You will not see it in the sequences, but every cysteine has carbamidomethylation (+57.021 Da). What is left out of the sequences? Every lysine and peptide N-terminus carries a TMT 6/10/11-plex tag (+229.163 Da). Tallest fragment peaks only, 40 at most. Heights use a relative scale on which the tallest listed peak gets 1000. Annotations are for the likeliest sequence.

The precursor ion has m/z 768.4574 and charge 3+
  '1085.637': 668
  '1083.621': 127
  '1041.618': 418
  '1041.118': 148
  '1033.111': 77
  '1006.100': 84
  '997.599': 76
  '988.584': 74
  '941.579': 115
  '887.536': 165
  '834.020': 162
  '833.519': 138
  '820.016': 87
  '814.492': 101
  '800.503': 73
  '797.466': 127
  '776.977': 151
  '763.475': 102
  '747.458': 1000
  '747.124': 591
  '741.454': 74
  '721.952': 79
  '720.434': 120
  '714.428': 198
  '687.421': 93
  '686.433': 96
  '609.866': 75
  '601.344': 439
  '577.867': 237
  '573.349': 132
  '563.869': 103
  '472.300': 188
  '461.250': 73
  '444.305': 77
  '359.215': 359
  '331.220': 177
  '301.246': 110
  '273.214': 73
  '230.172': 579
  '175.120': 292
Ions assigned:
y1 +R	175.120
y4 +NTA	461.250
y6 +LI	687.421
y7 +I	800.503
y8 +S	887.536
y9 +T	988.584
y10 +P	1085.637
y11^2 +K	721.952
b1 +E	359.215
b2 +L	472.300
b3 +E	601.344
b4 +L	714.428
b6^2 +M[+15.9949]K	609.866
b5-CH4SO	797.466
a1	331.220
a2	444.305
a3	573.349
a4	686.433
prec-CH4SO^3	747.124
intact tag	230.172
prec-CH4SO^3 13C	747.458
Sequence: ELELM[+15.9949]KPTSILINTAR
Probability correct: 99%
Chemical formula: C96[13C]8H181N23[15N]2O30S | Precursor error: +7.3 ppm | Explained intensity: 69% | Backbone bonds with an ion: 12 of 15 | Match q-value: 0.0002 | Protein match: Glyoxylate/hydroxypyruvate reductase B (Dhaf_2820, B8FXC5) | Protein positions: 229-244 | Protein's organism: Desulfitobacterium hafniense | Observed mass: 2302.350 Da | Residues whose order the peaks leave open: N13-A15

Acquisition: Sample origin: Desulfitobacterium hafniense DCB-2. Sample conditions: strain: DCB-2; material: cells; extract: OFF-Gel peptide fraction; fraction: 07. Peptides were generated by digestion with trypsin. How were the spectra acquired? On Orbitrap Fusion Lumos, using HCD.